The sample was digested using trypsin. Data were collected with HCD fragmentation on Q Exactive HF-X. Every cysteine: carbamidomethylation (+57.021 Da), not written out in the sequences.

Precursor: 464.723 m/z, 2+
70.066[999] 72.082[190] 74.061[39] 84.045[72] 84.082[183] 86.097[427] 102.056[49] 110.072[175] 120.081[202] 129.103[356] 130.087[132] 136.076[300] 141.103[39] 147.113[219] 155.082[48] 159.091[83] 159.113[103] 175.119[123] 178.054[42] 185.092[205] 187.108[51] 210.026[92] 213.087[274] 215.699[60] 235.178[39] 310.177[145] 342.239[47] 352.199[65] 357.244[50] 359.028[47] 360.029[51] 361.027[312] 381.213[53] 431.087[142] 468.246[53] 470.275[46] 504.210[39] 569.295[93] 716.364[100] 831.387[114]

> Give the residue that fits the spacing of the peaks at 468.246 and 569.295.
The distance between the peaks is 101.049, which fits the residue mass of threonine (T), 101.048.

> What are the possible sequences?
PDFTSAYK (99%)

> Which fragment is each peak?
- 70.066: Imm-P
- 129.103: y1-H2O
- 136.076: Imm-Y
- 213.087: b2
- 147.113: y1
- 185.092: a2
- 120.081: Imm-F
- 84.082: Imm-K-NH3
- 310.177: y2
- 130.087: y1-NH3
- 831.387: y7
- 716.364: y6
- 569.295: y5
- 468.246: y4
- 381.213: y3
- 74.061: Imm-T

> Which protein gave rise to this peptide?
FAD linked oxidase domain-containing protein (Esi_0523_0007, D7G3R7), residues 448 to 455 (not unique: other genes encoding it, 1).

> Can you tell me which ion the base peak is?
m/z 70.066 is Imm-P: the immonium ion of proline.